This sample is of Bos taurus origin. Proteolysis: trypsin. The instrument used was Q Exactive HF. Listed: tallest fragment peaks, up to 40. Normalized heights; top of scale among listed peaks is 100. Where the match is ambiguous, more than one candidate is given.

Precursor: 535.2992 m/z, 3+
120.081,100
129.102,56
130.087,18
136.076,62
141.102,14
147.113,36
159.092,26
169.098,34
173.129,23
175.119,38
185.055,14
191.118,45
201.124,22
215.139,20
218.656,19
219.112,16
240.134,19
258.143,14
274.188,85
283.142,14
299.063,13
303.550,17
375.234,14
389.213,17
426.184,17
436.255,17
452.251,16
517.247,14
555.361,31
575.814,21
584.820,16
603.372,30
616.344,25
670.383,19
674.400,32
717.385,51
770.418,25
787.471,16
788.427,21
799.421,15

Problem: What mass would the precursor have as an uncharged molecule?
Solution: Taking the proton mass 1.00728 off the m/z and then multiplying by 3 gives 1602.876 Da.

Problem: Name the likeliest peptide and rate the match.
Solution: APAPVPPGTVTQVDVR
ID confidence: firm
Other candidates: -

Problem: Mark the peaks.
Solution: a2+ at 141.102 | b2+ at 169.098 | y1+ at 175.119 | b3+ at 240.134 | internal-GTV at 258.143 | y2+ at 274.188 | y3+ at 389.213 | b5+ at 436.255 | internal-PPGTV at 452.251 | y11-H2O++ at 575.814 | y11++ at 584.820 | y5+ at 616.344 | y6+ at 717.385 | b9-H2O+ at 770.418 | b9+ at 788.427 | y7-NH3+ at 799.421